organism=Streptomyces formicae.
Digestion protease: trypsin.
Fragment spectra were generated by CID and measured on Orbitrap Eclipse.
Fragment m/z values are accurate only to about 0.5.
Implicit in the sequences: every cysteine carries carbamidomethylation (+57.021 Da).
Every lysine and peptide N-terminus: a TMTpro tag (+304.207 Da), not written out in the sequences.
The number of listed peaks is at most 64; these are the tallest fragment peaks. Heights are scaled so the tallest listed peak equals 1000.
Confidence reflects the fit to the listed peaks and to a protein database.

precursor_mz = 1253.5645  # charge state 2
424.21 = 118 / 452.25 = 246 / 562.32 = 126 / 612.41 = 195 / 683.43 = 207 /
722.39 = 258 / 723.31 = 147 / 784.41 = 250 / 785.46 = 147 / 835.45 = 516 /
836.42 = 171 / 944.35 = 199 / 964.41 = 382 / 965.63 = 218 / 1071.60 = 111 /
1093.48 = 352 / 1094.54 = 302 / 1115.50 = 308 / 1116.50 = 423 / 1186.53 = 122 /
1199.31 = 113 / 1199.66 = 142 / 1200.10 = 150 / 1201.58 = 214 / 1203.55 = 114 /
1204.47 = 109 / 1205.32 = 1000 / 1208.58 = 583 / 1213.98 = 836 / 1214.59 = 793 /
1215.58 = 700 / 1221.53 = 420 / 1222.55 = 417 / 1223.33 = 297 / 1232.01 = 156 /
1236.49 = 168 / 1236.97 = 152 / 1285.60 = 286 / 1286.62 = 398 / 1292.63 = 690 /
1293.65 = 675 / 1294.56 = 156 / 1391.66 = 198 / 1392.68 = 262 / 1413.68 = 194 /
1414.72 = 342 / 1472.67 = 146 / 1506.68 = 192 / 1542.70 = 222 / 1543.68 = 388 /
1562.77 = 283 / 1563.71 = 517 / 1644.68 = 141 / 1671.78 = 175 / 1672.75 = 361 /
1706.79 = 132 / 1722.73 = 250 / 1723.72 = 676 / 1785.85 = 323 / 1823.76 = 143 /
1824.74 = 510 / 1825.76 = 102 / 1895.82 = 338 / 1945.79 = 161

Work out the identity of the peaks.
424.21 a1 | 452.25 b1 | 562.32 y4 | 612.41 b2 | 683.43 b3 | 722.39 y5 | 723.31 y5 isotope | 784.41 b4 | 785.46 b4 isotope | 835.45 y6 | 836.42 y6 isotope | 944.35 b5 | 964.41 y7 | 1093.48 y8 | 1094.54 y8 isotope | 1115.50 b7 | 1186.53 a8 | 1203.55 y9-H2O | 1214.59 b8 | 1215.58 b8 isotope | 1221.53 y9 | 1285.60 b9 | 1292.63 y10 | 1293.65 y10 isotope | 1391.66 y11 | 1413.68 b10 | 1542.70 b11 | 1562.77 y13 | 1671.78 b12 | 1722.73 y14 | 1823.76 y15

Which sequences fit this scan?
FCATCGNVAQEELCNICR, probability 0.99

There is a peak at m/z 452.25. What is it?
At m/z 452.25: b1, corresponding to the first residue (F), charge 1+.

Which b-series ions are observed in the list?
b1, b2, b3, b4, b5, b7, b8, b9, b10, b11 and b12.

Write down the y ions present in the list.
y4, y5, y6, y7, y8, y9, y10, y11, y13, y14 and y15.